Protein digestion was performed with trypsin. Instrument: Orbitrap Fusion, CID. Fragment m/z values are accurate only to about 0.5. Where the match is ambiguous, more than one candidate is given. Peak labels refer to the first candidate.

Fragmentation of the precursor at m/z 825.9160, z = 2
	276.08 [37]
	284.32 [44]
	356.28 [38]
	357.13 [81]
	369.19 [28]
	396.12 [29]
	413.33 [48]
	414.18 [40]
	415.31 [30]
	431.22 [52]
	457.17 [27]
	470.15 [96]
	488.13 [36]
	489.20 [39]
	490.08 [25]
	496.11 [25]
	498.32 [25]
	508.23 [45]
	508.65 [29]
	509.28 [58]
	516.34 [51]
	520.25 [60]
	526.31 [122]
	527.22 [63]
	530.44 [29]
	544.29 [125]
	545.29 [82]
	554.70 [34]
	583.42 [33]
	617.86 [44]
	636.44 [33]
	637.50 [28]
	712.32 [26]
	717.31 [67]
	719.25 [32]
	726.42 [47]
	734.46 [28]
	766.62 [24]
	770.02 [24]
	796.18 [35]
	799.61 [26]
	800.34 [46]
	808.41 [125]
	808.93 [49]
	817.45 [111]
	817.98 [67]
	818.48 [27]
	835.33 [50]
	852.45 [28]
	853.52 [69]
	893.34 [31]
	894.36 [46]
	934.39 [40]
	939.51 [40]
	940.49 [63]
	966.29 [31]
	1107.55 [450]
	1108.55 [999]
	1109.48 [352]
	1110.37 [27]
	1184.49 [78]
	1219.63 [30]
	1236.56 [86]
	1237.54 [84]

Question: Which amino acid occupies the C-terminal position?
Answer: It is arginine (R).

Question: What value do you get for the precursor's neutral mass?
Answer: 1649.817 Da, i.e. (m/z − 1.00728) × 2.

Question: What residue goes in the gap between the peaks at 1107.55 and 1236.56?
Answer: With a residue mass of 129.04, glutamate (E) matches the gap of 129.01.

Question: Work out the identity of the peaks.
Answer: 276.08 is y2 | 357.13 is y3-H2O | 470.15 is y8 2+ | 489.20 is y4 | 516.34 is a5 | 526.31 is b5-H2O | 544.29 is b5 | 636.44 is y5 | 712.32 is b7 | 799.61 is b8 | 835.33 is y7-NH3 | 852.45 is y7 | 939.51 is y8 | 1107.55 is y10 | 1219.63 is y11-NH3 | 1236.56 is y11 | 1237.54 is y11 iso1

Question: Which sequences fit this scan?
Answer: LSTLEPASSEFNVTR (confident, 99%)

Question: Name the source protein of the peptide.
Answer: Lon protease homolog (AB1Y20_019488, A0AB34JSK9), residues 389 to 403.

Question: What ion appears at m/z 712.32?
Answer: The peak at m/z 712.32 comes from b7, that is, the first 7 residues (LSTLEPA), charge 1+.